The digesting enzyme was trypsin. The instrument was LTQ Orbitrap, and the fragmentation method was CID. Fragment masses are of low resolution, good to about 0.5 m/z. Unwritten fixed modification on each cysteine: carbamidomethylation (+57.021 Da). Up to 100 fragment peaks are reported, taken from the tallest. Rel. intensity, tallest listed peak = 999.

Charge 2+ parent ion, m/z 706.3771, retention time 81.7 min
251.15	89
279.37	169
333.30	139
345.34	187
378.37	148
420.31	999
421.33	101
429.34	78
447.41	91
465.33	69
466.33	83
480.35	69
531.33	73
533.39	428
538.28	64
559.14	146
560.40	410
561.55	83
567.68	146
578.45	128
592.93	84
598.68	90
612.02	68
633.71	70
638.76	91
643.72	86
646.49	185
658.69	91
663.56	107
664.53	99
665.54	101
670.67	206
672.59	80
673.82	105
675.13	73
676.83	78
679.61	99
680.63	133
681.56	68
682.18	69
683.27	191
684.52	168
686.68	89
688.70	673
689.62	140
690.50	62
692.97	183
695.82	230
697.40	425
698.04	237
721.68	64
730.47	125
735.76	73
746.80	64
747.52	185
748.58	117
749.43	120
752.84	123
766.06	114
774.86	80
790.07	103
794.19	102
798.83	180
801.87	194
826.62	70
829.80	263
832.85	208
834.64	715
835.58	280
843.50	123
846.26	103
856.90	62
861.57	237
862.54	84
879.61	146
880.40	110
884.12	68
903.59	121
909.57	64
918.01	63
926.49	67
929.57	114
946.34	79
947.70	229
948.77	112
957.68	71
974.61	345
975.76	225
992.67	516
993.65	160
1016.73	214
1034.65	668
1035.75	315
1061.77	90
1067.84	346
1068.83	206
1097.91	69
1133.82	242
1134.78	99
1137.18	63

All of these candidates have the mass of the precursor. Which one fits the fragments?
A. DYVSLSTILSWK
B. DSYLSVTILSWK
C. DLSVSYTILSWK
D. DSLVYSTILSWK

Option A. Matched ions (b and y): 18 for A, 10 for B, 9 for C and 11 for D.

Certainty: 99%
Identified fragments: y2 333.30; y3 420.31; y4 533.39; y5 646.49; y6 747.52; y7 834.64; y8 947.70; y9 1034.65; y10 1133.82; y10²⁺ 567.68; b2 279.37; b3 378.37; b4 465.33; b5 578.45; b8 879.61; b9 992.67; y9-H2O 1016.73; b5-H2O 560.40; b8-H2O 861.57; b9-H2O 974.61; b10-H2O 1061.77; a2 251.15; prec-H2O²⁺ 697.40; y3 iso1 421.33; b5-H2O iso1 561.55; y6 iso1 748.58; y7 iso1 835.58; b8-H2O iso1 862.54; y8 iso1 948.77; b9-H2O iso1 975.76; b9 iso1 993.65; y9 iso1 1035.75; y10 iso1 1134.78